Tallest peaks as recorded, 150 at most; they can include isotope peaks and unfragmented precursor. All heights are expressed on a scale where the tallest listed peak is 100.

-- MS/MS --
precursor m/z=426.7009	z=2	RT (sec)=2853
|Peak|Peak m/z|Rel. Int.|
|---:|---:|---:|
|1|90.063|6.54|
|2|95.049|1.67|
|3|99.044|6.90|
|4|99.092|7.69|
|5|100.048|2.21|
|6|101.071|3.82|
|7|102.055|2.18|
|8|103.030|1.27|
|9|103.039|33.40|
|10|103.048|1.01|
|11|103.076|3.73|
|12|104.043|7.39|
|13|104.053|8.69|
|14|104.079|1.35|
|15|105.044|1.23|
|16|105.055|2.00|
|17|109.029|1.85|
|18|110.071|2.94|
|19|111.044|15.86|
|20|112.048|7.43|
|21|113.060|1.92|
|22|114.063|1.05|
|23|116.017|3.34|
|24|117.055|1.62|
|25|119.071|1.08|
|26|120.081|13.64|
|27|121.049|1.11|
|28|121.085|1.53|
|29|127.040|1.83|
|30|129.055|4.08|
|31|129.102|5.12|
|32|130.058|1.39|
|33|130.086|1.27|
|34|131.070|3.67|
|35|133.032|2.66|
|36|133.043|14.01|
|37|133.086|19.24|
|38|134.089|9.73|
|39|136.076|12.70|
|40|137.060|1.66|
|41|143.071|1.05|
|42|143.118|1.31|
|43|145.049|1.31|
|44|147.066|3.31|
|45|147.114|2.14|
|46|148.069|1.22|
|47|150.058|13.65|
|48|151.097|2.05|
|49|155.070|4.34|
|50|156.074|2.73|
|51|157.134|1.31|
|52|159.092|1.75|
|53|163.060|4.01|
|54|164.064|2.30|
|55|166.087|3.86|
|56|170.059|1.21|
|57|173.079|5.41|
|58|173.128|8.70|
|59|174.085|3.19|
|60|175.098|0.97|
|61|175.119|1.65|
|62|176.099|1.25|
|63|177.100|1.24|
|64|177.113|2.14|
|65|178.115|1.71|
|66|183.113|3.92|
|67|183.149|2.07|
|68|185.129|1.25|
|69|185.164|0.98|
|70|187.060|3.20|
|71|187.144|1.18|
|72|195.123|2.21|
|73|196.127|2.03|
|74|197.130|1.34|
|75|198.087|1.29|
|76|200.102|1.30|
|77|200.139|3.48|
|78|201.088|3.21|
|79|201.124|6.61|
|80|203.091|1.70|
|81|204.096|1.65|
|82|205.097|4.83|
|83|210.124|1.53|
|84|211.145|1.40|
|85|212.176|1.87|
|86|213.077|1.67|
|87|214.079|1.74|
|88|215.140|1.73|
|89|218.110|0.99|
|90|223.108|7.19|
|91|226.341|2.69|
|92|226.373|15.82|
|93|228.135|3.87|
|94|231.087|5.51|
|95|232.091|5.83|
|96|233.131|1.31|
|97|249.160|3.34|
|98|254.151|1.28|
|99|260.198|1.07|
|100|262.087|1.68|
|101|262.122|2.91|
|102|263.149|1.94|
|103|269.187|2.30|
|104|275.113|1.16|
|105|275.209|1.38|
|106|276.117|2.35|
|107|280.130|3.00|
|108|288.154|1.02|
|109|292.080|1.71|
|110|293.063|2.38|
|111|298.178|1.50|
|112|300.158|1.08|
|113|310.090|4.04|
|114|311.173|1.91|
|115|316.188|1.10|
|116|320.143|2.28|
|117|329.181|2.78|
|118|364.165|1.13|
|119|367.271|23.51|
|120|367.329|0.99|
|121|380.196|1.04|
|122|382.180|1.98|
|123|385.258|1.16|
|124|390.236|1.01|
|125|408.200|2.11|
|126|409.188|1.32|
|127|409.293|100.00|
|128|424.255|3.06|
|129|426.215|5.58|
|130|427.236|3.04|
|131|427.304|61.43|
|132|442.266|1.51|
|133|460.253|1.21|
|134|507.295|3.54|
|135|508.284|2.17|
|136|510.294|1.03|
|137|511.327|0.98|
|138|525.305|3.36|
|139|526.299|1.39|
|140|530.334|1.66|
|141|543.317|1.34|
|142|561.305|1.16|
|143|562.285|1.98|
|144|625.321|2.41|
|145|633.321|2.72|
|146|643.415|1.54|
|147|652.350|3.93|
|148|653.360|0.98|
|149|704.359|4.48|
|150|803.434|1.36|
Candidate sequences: {"QVTLTC[+57.0215]M": "70%"}
Assignments:
101.07: a1
104.05: imm. M
105.06: imm. M+i
133.04: imm. C(cam)
150.06: y1
200.14: a2
210.12: b2-H2O
228.14: b2
292.08: y2-H2O
310.09: y2
311.17: b3-H2O
329.18: b3
424.26: b4-H2O
442.27: b4
525.31: b5-H2O
543.32: b5

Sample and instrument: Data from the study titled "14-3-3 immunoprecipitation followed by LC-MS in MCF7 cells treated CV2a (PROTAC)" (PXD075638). Sampled organism(s): Homo sapiens. Digestion enzyme: trypsin. Instrument = Orbitrap Exploris 480; fragmentation = HCD.